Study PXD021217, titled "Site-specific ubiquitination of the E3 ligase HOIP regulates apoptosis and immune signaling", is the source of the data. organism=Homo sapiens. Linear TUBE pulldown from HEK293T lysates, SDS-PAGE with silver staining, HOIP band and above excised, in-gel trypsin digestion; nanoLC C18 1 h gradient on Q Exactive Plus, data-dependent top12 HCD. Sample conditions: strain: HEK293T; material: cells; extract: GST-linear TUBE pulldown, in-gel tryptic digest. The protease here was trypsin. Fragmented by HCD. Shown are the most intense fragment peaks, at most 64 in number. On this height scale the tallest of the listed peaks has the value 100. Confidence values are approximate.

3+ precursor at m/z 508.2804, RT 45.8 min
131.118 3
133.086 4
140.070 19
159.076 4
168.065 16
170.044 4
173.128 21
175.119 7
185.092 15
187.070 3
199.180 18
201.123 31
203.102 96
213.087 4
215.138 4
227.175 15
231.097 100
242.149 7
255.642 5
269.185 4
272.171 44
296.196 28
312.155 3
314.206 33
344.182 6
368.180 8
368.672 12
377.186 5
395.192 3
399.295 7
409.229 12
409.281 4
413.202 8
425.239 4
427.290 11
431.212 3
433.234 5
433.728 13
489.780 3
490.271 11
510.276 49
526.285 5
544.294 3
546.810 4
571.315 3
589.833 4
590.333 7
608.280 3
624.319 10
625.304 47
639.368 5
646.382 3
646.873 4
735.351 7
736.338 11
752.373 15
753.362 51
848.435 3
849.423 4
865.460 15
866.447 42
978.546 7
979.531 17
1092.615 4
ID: TELSLLLQN(+0.98)THPR
Confidence in the match: 98%
Lower-ranked matches: n/a
PTMs: deamidation on N9 | Intensity explained: 82% | Bonds covered: 11 of 12 | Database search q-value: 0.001 | Organism: Homo sapiens | Order not fixed by the main ion series: T1-E2
Explained peaks:
  175.119 y_1
  272.171 y_2
  409.229 y_3
  510.276 y_4
  255.642 y_4++
  625.304 y_5
  753.362 y_6
  377.186 y_6++
  866.447 y_7
  433.728 y_7++
  979.531 y_8
  490.271 y_8++
  1092.615 y_9
  546.810 y_9++
  590.333 y_10++
  646.873 y_11++
  231.097 b_2
  344.182 b_3
  431.212 b_4
  544.294 b_5
  608.280 y_5-NH3
  735.351 y_6-H2O
  736.338 y_6-NH3
  368.180 y_6-H2O++
  368.672 y_6-NH3++
  848.435 y_7-H2O
  849.423 y_7-NH3
  213.087 b_2-H2O
  413.202 b_4-H2O
  526.285 b_5-H2O
  639.368 b_6-H2O
  203.102 a_2
  173.128 internal LS-CO
  199.180 internal LL-CO
  201.123 internal LS
  227.175 internal LL
  242.149 internal LQ
  296.196 internal LSL-H2O
  314.206 internal LSL
  427.290 internal LSLL